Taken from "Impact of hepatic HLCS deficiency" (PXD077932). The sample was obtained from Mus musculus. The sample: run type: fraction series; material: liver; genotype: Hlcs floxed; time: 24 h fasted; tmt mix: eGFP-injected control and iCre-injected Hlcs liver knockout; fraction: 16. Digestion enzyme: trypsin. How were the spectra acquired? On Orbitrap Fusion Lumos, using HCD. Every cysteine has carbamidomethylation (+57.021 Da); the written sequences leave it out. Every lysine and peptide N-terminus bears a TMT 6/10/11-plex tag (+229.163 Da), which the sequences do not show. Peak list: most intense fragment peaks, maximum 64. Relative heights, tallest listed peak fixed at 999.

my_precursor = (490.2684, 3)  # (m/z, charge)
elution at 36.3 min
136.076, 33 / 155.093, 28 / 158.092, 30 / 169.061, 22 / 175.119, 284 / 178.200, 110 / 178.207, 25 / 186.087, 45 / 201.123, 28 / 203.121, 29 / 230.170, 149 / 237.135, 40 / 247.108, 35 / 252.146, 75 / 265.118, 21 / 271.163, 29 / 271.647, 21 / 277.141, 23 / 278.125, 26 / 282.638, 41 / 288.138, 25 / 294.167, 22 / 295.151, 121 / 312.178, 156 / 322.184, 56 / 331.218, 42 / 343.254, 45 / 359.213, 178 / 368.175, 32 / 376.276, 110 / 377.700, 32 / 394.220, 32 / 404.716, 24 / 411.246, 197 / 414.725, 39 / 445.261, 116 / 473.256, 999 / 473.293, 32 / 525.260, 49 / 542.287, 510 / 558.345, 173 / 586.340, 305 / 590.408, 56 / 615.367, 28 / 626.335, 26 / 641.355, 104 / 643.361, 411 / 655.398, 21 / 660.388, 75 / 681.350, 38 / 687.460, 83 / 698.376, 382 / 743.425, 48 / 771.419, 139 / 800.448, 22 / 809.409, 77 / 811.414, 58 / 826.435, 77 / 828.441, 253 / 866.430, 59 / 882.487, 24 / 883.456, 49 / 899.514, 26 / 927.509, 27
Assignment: ENLGQGVMVHR
Chance of being right: 99%
PTMs: only the fixed ones | Elemental formula: C59[13C]4H106N19[15N]O18S | Mass error: +1.0 ppm | Source protein: Epoxide hydrolase 1 (Ephx1, Q9D379) | Residues the ladder does not order: none
Marked peaks: 473.256 b2+, 542.287 y4+, 643.361 b4+, 698.376 y6+, 586.340 b3+, 175.119 y1+, 828.441 b6+, 411.246 y3+, 359.213 b1+, 558.345 a3+, 312.178 y2+, 230.170 whole tag, 771.419 b5+, 295.151 y2-NH3+, 445.261 a2+, 641.355 y5+, 809.409 y7-NH3+, 826.435 y7+, 866.430 y8-NH3+, 811.414 b6-NH3+, 883.456 y8+, 525.260 y4-NH3+, 743.425 a5+, 186.087 int GQ, 331.218 a1+, 237.135 int VH, 681.350 y6-NH3+, 368.175 int MVH, 394.220 y3-NH3+, 158.092 y1-NH3+, 615.367 a4+, 927.509 b7+, 899.514 a7+, 626.335 b4-NH3+, 288.138 int GVM, 800.448 a6+, 294.167 y2-H2O+, 271.647 y4++